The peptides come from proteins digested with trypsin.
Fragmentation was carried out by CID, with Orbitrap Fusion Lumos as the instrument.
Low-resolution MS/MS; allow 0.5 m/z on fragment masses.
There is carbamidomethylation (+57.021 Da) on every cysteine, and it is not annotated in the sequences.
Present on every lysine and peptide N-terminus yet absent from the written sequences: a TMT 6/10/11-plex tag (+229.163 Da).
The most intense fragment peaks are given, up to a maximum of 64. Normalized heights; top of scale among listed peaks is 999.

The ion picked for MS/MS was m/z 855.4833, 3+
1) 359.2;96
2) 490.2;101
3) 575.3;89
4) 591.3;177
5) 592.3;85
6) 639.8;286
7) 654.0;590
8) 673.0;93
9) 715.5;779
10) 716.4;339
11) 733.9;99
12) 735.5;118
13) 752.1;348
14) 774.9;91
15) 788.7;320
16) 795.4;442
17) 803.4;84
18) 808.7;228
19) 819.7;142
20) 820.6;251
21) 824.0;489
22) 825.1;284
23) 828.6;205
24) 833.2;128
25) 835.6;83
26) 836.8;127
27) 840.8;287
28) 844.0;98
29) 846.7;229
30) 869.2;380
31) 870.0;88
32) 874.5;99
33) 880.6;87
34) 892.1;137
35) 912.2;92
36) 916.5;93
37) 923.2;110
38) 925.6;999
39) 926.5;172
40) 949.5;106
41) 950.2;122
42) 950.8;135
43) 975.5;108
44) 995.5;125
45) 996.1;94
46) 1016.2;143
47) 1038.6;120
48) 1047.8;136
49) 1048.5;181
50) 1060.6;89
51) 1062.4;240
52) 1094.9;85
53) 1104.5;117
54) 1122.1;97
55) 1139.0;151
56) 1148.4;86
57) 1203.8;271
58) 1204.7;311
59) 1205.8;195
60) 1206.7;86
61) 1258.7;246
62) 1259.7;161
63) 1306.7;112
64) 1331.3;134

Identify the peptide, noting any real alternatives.
ESECITKPVSFLPQNK [confident, 99%]

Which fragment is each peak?
490.2 -> y2, 715.5 -> y4, 828.6 -> y5, 975.5 -> y6, 1062.4 -> y7, 1258.7 -> y9, 808.7 -> y10(2+), 995.5 -> y13(2+), 1060.6 -> y14(2+), 359.2 -> b1, 575.3 -> b3, 735.5 -> b4, 949.5 -> b6, 1306.7 -> b7, 654.0 -> b7(2+), 752.1 -> b9(2+), 795.4 -> b10(2+), 869.2 -> b11(2+), 925.6 -> b12(2+), 716.4 -> y4 M+1, 1259.7 -> y9 M+1

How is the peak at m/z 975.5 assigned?
The annotation at m/z 975.5 is y6, which stands for the last 6 residues (FLPQNK), charge 1+.

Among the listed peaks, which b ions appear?
b1, b3, b4, b6, b7, b9, b10, b11 and b12.

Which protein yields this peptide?
Small subunit processome component 20 homolog (UTP20, O75691), residues 1754 to 1769.